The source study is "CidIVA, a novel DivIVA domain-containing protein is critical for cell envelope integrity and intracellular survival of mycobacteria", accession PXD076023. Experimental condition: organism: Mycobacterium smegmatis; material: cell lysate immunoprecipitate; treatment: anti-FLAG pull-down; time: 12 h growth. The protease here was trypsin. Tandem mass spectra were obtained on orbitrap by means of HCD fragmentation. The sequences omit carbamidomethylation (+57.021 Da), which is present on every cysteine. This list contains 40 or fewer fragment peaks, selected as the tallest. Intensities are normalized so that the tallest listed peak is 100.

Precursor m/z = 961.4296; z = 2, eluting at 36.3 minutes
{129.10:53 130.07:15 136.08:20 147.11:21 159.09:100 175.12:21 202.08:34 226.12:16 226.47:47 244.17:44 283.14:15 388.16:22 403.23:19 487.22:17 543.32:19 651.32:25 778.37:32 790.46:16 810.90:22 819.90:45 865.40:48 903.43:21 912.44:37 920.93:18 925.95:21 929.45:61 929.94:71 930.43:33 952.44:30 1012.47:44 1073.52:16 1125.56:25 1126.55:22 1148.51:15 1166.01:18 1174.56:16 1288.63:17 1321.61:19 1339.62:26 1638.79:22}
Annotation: y(1)+ = 175.12; y(3)+ = 403.23; y(6)+ = 778.37; y(7)+ = 865.40; y(8)+ = 1012.47; y(9)+ = 1125.56; y(10)+ = 1288.63; b(4)+ = 487.22; b(2)-NH3+ = 226.12; prec-H2O++ = 952.44; imm. Y = 136.08
Proposed sequence: KNEDM(ox)YLFSPYDVER
P(correct): 0.90
Mods: oxidation on M5; Elemental formula: C85H124N20O29S; Mass error: -6.1 ppm; Share of listed intensity explained: 24%; Observed mass: 1920.845 Da